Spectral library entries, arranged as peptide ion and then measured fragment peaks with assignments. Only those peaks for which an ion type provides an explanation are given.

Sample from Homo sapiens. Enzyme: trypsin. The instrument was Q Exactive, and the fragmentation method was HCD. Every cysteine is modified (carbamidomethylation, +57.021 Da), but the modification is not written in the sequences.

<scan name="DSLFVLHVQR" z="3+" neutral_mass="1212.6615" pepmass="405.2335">
<mz>86.097 88.040 110.073 120.082 175.073 175.122 203.069 219.153 247.148 261.163 270.158 326.701 376.239 402.254 449.780 539.312 652.396 751.466</mz>
<RelativeIntensity>100.0 12.0 14.6 36.3 25.4 14.0 10.0 16.7 11.2 10.2 20.6 19.9 12.2 11.8 17.2 23.7 29.4 11.4</RelativeIntensity>
<annotation>"Imm-L/I" "a1" "Imm-H" "Imm-F" "a2" "y1" "b2" "internal FV-CO" "internal FV" "internal LF" "y4++" "y5++" "y6++" "y3" "y7++" "y4" "y5" "y6"</annotation>
</scan>
Chance of being right: 0.99

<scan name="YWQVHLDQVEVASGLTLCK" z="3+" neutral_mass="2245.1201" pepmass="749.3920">
<mz>159.093 201.126 229.121 307.147 322.158 350.153 420.237 478.218 521.281 535.763 585.297 634.362 649.822 691.386 778.421 827.429 849.460 948.531 1070.521 1077.572 1169.587 1298.634</mz>
<RelativeIntensity>26.2 28.4 28.7 47.2 24.2 21.4 18.8 13.3 34.9 35.2 18.9 12.2 15.7 52.6 93.8 13.2 100.0 53.5 73.1 34.4 31.0 55.1</RelativeIntensity>
<annotation>"Imm-W" "internal LD-CO" "internal LD" "y2" "a2" "b2" "y3" "b3" "y4" "b8++" "b9++" "y5" "b10++" "y6" "y7" "b6" "y8" "y9" "b8" "y10" "b9" "b10"</annotation>
</scan>
Chance of being right: 0.99

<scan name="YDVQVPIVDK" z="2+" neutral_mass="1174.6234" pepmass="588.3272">
<mz>84.046 84.082 86.098 101.072 129.104 136.077 183.151 200.140 211.145 228.138 251.106 262.144 279.101 310.214 343.164 571.359 670.422 781.459 798.475 897.553 1012.589</mz>
<RelativeIntensity>14.4 16.9 100.0 12.7 25.8 79.0 13.8 10.5 17.9 28.8 29.1 13.4 50.3 9.3 9.6 67.8 24.5 17.5 15.3 16.3 11.1</RelativeIntensity>
<annotation>"Imm-Q-NH3" "Imm-K-NH3" "Imm-L/I" "Imm-Q" "y1-H2O" "Imm-Y" "internal PI-CO" "internal VQ-CO" "internal PI" "internal VQ" "a2" "y2" "b2" "internal VPI" "internal DVQ" "y5" "y6" "y7-NH3" "y7" "y8" "y9"</annotation>
</scan>
Chance of being right: 0.99